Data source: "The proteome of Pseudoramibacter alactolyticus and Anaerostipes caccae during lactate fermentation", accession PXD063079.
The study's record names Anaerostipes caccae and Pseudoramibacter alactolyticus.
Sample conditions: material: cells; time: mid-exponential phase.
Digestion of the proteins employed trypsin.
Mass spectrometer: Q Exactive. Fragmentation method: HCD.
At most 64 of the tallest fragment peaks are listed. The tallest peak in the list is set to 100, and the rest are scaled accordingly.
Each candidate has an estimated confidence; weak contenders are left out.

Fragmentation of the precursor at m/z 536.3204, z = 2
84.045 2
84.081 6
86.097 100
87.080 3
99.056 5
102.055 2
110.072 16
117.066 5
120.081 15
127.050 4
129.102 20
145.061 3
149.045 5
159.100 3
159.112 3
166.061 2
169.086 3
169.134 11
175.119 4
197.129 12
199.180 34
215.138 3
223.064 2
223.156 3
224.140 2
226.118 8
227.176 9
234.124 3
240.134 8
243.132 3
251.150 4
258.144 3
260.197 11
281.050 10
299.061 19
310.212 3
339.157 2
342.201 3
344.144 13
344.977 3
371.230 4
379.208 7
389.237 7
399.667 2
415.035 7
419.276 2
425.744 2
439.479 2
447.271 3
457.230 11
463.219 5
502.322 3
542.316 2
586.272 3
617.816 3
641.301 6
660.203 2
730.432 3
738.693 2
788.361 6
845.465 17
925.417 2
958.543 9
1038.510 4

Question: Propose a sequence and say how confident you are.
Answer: ILDDILEKL, 99%

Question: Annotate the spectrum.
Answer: {"260.197": "y_2", "389.237": "y_3", "502.322": "y_4", "730.432": "y_6", "845.465": "y_7", "958.543": "y_8", "227.176": "b_2", "342.201": "b_3", "457.230": "b_4", "371.230": "y_3-H2O", "199.180": "a_2", "215.138": "int. LE-CO", "240.134": "int. EK-H2O", "243.132": "int. LE", "258.144": "int. EK", "344.144": "int. LDD", "84.045": "Imm-E-H2O", "84.081": "Imm-K-NH3", "86.097": "Imm-L/I", "102.055": "Imm-E"}

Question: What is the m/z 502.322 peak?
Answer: m/z 502.322: y_4, the last 4 residues (LEKL), charge 1+.

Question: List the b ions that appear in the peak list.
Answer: b2, b3 and b4.

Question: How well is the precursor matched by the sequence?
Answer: Referenced to the computed m/z of 536.3184, the error is +3.7 ppm.